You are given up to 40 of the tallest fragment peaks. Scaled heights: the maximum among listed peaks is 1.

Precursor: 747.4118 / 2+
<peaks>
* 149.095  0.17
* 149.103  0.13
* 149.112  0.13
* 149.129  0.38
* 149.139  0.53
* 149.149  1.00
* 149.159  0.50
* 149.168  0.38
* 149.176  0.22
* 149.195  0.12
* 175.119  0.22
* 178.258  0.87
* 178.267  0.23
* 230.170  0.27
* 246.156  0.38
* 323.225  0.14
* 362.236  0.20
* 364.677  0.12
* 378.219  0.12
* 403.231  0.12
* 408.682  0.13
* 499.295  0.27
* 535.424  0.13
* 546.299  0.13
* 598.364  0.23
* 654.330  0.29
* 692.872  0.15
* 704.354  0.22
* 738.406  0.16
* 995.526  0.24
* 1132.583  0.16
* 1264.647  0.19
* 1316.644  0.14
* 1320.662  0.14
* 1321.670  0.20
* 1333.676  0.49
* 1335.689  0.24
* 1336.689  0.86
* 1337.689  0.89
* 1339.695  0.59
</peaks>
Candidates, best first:
- [+304.2071]-GHVLENHVER 99%
Precursor mass error: +1.3 ppm | Matched intensity: 17% | Bonds covered: 6 of 9 | Source protein: Inter-alpha-trypsin inhibitor heavy chain H1 (Itih1, Q61702) | Neutral mass: 1492.809 Da | Residues the ladder does not order: L4-E5, N6-H7, V8-E9
Matched peaks:
ion	m/z
y(1)+	175.119
b(1)+	362.236
y(3)+	403.231
b(2)+	499.295
b(7)++	546.299
b(3)+	598.364
y(5)+	654.330
p-H2O++	738.406
y(8)+	995.526
y(9)+	1132.583

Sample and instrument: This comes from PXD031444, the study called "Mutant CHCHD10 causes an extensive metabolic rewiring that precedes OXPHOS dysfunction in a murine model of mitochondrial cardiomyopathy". The biological material was derived from Mus musculus. Sample details: material: heart. The peptides come from proteins digested with trypsin. Tandem mass spectra were obtained on Orbitrap Fusion Lumos by means of HCD fragmentation.